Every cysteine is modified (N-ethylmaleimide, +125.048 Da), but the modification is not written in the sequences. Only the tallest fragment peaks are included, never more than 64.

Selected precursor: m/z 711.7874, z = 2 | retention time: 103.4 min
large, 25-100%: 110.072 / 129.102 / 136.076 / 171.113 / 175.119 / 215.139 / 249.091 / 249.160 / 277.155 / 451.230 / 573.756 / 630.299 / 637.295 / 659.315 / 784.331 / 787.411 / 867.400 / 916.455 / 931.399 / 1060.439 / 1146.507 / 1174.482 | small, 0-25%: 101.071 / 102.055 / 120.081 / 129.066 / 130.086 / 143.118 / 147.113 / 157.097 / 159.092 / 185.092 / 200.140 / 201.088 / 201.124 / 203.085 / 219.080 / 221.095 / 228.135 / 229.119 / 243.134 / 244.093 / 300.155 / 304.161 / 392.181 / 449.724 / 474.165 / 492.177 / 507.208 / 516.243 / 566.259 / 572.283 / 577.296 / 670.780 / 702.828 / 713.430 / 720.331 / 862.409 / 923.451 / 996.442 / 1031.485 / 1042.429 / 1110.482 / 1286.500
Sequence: M(ox)TNEFM(ox)ADFER
Confidence in the match: 99%
PTMs: oxidation on M1 and oxidation on M6
Molecular formula: C59H87N15O22S2
Precursor error: +0.8 ppm
Share of listed intensity explained: 34%
Bonds covered: 9 of 10
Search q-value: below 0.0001
Organism: Drosophila melanogaster
Observed mass: 1421.560 Da
Residues the ladder does not order: M1-T2
Assignments: immonium E (102.055) | immonium F (120.081) | y1 (175.119) | b2-CH4SO (185.092) | a2 (221.095) | b2 (249.091) | y2 (304.161) | y3 (451.230) | b4-H2O (474.165) | b4 (492.177) | y4 (566.259) | y5 (637.295) | y6-CH4SO (720.331) | y6 (784.331) | y7-CH4SO (867.400) | y7 (931.399) | y8-CH4SO (996.442) | y8-H2O (1042.429) | y8 (1060.439) | y9-CH4SO (1110.482) | y9 (1174.482)

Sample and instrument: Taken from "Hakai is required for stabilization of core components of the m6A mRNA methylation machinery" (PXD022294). The sample comes from Drosophila melanogaster. The sample: strain: S2R+; material: cells; genotype: control knockdown (lacZ dsRNA). The proteins underwent trypsin digestion. The mass spectrometer used was Q Exactive Plus, with HCD as the fragmentation method.